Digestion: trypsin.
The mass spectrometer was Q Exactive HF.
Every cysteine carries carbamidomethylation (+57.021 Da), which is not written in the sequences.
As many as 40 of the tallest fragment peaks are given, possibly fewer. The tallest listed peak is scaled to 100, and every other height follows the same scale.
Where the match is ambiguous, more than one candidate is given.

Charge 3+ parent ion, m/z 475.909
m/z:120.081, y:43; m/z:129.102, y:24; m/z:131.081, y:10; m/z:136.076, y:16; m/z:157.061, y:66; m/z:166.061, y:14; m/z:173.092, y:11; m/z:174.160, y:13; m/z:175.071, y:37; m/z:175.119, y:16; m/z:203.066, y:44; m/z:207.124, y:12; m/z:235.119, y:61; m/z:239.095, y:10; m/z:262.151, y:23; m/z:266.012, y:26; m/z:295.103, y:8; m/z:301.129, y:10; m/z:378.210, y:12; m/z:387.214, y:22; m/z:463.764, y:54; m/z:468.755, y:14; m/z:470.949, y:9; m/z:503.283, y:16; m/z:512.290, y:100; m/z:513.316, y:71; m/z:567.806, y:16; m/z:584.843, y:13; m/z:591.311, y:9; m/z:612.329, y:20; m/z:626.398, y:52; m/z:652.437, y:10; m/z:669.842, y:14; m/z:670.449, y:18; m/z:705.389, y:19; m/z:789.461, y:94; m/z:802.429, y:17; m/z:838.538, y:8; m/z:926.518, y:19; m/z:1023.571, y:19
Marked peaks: 175.119 (y1); 513.316 (y4); 626.398 (y5); 789.461 (y6); 926.518 (y7); 463.764 (y7++); 1023.571 (y8); 512.290 (y8++); 612.329 (y10++); 669.842 (y11++); 203.066 (b2); 567.806 (y9-H2O++); 175.071 (a2); 207.124 (internal PH-CO); 235.119 (internal PH); 301.129 (internal HY); 136.076 (Imm-Y)
Peptide: SDAEPHYLPQLR
Estimated confidence: 99%
Modifications: none; Formula: C63H96N18O20; Order taken from the database: A3-E4, P9-L11